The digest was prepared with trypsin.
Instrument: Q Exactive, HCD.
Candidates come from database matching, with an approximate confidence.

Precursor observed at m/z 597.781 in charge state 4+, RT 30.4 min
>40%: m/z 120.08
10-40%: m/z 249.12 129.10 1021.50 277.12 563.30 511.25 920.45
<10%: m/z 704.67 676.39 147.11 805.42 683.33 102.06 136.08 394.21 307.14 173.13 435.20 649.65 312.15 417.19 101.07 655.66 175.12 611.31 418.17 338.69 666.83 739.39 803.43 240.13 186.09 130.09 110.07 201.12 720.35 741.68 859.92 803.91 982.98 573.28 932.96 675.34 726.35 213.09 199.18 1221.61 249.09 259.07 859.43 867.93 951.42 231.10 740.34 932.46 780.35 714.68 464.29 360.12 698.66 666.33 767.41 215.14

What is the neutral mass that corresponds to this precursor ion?
2387.095 Da; that is (m/z − 1.00728) times 4.

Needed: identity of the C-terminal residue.
K, lysine.

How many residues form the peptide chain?
Residues: 19.

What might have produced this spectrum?
FEM[+15.9949]TEQEKQSITDELKQC[+57.0215]K [99%]

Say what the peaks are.
101.07 Imm-Q | 102.06 Imm-E | 120.08 Imm-F | 129.10 y1-H2O | 130.09 y1-NH3 | 147.11 y1 | 173.13 int(SI-CO) | 201.12 int(SI) | 213.09 int(TE-H2O) | 215.14 int(IT) | 231.10 int(TE) | 249.09 int(M[+15.9949]T) | 249.12 a2 | 277.12 b2 | 307.14 y2 | 338.69 y5^2+ | 394.21 y6-H2O^2+ | 417.19 y3-H2O | 418.17 y3-NH3 | 435.20 y3 | 511.25 y8^2+ | 563.30 y4 | 611.31 y10^2+ | 655.66 y16^3+ | 666.33 y11-H2O^2+ | 666.83 y11-NH3^2+ | 675.34 y11^2+ | 676.39 y5 | 704.67 y17^3+ | 739.39 y12^2+ | 803.91 y13^2+ | 805.42 y6 | 859.43 y14-NH3^2+ | 859.92 y14-NH3^2+ isotope | 867.93 y14^2+ | 920.45 y7 | 932.46 y15^2+ | 932.96 y15^2+ isotope | 982.98 y16^2+ | 1021.50 y8 | 1221.61 y10

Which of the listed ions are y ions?
y1, y2, y3, y4, y5, y6, y7, y8, y10, y11, y12, y13, y14, y15, y16 and y17.